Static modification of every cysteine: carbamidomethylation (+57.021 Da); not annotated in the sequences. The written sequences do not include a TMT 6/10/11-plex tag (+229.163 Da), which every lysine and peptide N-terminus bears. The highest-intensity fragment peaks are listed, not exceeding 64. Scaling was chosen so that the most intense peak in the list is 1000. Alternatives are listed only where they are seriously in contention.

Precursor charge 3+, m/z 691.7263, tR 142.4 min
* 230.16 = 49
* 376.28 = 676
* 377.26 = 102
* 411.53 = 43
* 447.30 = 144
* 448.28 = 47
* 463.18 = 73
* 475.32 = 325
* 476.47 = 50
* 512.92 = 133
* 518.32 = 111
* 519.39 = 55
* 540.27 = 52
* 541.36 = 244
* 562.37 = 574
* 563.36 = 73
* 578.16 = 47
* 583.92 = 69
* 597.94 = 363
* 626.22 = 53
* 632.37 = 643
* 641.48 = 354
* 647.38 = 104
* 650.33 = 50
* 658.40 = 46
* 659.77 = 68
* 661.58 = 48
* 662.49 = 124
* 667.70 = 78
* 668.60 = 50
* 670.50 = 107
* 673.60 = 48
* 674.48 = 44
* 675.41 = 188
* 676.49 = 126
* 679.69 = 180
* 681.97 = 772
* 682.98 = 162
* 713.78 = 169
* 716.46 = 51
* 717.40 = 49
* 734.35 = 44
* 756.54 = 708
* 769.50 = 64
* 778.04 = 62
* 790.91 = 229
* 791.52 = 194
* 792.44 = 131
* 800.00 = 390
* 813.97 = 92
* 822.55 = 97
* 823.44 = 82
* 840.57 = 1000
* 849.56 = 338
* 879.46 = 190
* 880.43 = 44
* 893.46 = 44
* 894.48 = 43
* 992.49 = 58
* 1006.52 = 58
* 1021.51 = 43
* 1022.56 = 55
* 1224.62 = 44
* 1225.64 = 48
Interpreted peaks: 376.28 -> y_1, 377.26 -> y_1 M+1, 475.32 -> y_2, 476.47 -> y_2 M+1, 512.92 -> b_7^2, 541.36 -> b_8^2, 562.37 -> y_3, 563.36 -> y_3 M+1, 597.94 -> b_9^2, 632.37 -> y_10^2, 641.48 -> b_10^2, 675.41 -> y_4-H2O, 681.97 -> b_11-H2O^2, 756.54 -> b_12^2, 790.91 -> b_13-H2O^2, 800.00 -> b_13^2, 840.57 -> b_14-H2O^2, 849.56 -> b_14^2, 879.46 -> y_6, 880.43 -> y_6 M+1, 992.49 -> y_7, 1006.52 -> b_7-H2O
Top candidate: LHGCIDVGLSVMSVK
ID confidence: almost certain
Monoisotopic mass: 2072.1528 Da | Mass error: +2.1 ppm | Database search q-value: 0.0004 | Protein: Oxysterol-binding protein-related protein 3 (OSBPL3, Q9H4L5) | Taxon: Homo sapiens | Observed mass: 2072.157 Da | Residues whose order the peaks leave open: L1-I5, D6-V7, V11-M12

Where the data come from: Origin (species): Homo sapiens. Experimental condition: run type: fraction series; strain: Jurkat; material: cells; health: T-cell acute lymphoblastic leukemia cell line; time: 4 hours; tmt channels: vehicle (DMSO) x3, ALV1 1 µM, ALV2 1 µM; fraction: 1. Enzyme: trypsin. Setup: Orbitrap Fusion Lumos, CID. Low-resolution MS/MS; allow 0.5 m/z on fragment masses.